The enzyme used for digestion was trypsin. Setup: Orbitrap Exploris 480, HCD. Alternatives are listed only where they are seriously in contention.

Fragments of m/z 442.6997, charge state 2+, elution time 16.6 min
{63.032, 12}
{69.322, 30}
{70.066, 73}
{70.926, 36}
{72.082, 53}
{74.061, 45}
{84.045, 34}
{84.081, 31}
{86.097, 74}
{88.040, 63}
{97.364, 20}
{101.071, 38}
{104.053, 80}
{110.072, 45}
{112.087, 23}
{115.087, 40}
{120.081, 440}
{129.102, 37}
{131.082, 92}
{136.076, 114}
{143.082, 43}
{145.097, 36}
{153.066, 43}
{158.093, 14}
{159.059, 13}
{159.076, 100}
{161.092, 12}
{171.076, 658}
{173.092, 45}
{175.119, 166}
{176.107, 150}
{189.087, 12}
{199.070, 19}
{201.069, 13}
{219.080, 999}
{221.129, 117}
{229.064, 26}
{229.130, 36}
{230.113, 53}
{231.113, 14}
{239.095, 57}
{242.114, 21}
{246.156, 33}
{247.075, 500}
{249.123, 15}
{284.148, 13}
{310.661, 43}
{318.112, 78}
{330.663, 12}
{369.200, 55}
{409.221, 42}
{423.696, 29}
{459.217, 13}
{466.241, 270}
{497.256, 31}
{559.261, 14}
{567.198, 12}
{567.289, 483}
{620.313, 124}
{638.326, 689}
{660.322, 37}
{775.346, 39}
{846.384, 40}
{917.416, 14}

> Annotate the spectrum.
imm(T) 74.061, a(1) 88.040, imm(M) 104.053, imm(R-17) 112.087, int TG-28 131.082, imm(Y) 136.076, int AT-28 145.097, y(1)-17 158.093, int TG 159.076, int AT 173.092, y(1) 175.119, a(2) 219.080, b(2)-18 229.064, y(2)-17 229.130, int ATG 230.113, y(2) 246.156, b(2) 247.075, y(5)(2+) 284.148, y(6)-18(2+) 310.661, b(3) 318.112, y(3) 409.221, y(4) 466.241, y(5) 567.289, y(6)-18 620.313, y(6) 638.326

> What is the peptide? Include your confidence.
DMATGYAR (prob. 0.99)
Probable second peptide in the scan: FTSAAADYQGHR, charge 3, m/z 441.87; its peaks: b(2) 249.123, y(3) 369.200, y(4) 497.256, y(5) 660.322, y(6) 775.346, y(7) 846.384, y(8) 917.416